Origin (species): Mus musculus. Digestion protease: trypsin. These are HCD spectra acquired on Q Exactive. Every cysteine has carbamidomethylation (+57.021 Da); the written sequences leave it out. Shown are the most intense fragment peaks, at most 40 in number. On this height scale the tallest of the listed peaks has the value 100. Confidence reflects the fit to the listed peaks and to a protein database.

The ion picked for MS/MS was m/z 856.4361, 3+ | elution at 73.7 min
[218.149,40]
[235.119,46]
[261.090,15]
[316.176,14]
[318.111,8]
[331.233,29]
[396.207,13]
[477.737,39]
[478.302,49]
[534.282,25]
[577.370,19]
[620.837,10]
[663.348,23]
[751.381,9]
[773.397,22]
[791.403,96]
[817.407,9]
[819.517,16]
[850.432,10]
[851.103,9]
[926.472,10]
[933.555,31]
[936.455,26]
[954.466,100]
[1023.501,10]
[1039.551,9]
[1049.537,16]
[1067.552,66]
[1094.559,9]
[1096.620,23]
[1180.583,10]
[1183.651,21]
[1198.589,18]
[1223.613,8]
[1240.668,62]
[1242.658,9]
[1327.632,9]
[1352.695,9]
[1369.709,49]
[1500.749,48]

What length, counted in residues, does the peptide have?
Peptide length = 21 residues.

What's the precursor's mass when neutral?
The m/z less the proton mass (1.00728), all multiplied by 3, is 2566.286 Da.

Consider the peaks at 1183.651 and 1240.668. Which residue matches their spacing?
The spacing of 57.017 matches glycine (G), whose residue mass is 57.021.

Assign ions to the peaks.
y2 +AK 218.15; y3 +L 331.23; y4 +F 478.30; y5 +V 577.37; y7 +NK(+114.04) 933.56; y8 +Y 1096.62; y9 +S 1183.65; y10 +G 1240.67; y10^2 620.84; y11 +E 1369.71; y12 +M 1500.75; b2 +HP 235.12; b6 663.35; b7 +Q 791.40; b7^2 396.21; b8 +Y 954.47; b8^2 477.74; b9 +L 1067.55; b9^2 534.28; b10 +M 1198.59; b11 +E 1327.63; y11-NH3 1352.70; b3-H2O 316.18; b7-H2O 773.40; b8-H2O 936.46; b9-H2O 1049.54; b10-H2O 1180.58; a8 926.47; a9 1039.55; p-H2O^3 850.43; internal ME 261.09; internal MEG 318.11

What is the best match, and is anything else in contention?
1) HPVSLEQYLMEGSYNK(+114.04)VFLAK (99%)

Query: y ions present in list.
y2, y3, y4, y5, y7, y8, y9, y10, y11 and y12.